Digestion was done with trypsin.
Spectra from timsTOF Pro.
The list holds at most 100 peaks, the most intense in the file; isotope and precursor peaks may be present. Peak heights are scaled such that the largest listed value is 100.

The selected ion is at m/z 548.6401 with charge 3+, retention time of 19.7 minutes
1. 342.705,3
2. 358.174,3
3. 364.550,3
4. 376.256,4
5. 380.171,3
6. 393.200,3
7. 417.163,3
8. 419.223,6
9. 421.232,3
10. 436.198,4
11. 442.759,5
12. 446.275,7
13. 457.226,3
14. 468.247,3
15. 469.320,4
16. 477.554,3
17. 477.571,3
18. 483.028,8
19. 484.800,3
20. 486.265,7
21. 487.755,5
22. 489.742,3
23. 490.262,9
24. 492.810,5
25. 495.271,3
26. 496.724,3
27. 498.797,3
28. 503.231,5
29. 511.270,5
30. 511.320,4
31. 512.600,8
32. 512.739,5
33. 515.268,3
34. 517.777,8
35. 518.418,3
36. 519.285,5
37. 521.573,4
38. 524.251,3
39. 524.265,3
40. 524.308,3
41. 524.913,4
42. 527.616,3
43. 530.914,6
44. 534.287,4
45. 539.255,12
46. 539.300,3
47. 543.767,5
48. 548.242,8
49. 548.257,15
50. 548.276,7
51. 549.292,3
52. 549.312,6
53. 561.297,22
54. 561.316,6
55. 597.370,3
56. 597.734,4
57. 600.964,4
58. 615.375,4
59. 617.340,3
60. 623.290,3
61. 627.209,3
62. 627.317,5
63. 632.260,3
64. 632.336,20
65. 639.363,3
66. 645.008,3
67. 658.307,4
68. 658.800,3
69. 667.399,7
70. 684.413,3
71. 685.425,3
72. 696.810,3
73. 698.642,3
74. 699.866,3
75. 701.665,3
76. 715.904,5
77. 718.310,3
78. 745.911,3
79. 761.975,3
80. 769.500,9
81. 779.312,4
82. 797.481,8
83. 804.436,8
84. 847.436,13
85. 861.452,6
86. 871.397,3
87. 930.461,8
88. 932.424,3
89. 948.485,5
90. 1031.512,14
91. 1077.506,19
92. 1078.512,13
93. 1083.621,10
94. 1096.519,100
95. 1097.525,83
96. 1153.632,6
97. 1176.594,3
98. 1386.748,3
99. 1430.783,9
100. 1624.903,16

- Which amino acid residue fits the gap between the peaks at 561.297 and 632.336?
  Gap: 71.039 | Match: alanine (A) | Residue mass: 71.037

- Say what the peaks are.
  - y5, 419.223
- y6, 490.262
- y7, 561.297
- y8, 632.336
- y10, 847.436
- y12(2+), 524.265
- b4, 469.320
- b5, 597.370
- b6, 684.413
- b6(2+), 342.705
- b7, 797.481
- b8(2+), 442.759
- b10, 1083.621
- y12-18(2+), 515.268
- y15-18(2+), 699.866

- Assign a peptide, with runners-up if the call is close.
  VKQLQSISQAAASGGAK, 0.99

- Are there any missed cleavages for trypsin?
  Uncut after K2; total 1.

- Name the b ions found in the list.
  b4, b5, b6, b7, b8 and b10.

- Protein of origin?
  Cytoplasmic dynein 1 heavy chain 1 (DYNC1H1, E1BDX8), residues 4511 to 4527.